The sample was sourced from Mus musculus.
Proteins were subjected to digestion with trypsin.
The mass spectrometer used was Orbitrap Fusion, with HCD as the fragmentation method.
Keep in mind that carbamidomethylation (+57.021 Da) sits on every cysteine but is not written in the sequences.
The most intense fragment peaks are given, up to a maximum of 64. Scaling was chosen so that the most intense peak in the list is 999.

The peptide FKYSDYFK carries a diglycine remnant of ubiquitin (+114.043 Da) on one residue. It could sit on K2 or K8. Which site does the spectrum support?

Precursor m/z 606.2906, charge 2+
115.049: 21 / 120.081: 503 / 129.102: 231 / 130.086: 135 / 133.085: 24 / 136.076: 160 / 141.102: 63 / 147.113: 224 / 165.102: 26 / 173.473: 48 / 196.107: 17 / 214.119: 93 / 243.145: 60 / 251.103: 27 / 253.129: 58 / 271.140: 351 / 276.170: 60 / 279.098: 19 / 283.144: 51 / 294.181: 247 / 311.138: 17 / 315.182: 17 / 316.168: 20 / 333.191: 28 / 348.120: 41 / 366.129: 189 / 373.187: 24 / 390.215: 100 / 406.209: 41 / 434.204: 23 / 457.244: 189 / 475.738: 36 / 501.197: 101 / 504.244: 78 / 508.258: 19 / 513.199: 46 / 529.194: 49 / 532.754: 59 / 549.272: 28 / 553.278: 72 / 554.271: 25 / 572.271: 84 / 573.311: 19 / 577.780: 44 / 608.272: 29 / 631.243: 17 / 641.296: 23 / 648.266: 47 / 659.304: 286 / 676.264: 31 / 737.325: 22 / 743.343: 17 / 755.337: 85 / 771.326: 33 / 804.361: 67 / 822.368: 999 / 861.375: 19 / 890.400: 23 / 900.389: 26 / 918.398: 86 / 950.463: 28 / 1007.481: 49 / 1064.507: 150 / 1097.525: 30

ion(s): y2 at 294.181, y5 at 659.304 and y6 at 822.368 | fits: K2 | does not fit: K8. FK(gg)YSDYFK, with K2 as the site.

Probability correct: 99%
Ion assignments: y1 147.113, y2 294.181, y3 457.244, y4 572.271, y5 659.304, y6 822.368, y7 1064.507, y7^2 532.754, b2 390.215, b3 553.278, b5 755.337, b6 918.398, y1-H2O 129.102, y1-NH3 130.086, y2-H2O 276.170, y5-H2O 641.296, y6-H2O 804.361, b2-NH3 373.187, b5-H2O 737.325, b6-H2O 900.389, a6 890.400, internal YS 251.103, internal DY 279.098, internal YF-CO 283.144, internal YF 311.138, internal YSD-H2O 348.120, internal YSD 366.129, internal K(gg)Y 406.209, internal SDYF 513.199, internal YSDY 529.194, internal K(gg)YSD 608.272, imm. F 120.081, imm. Y 136.076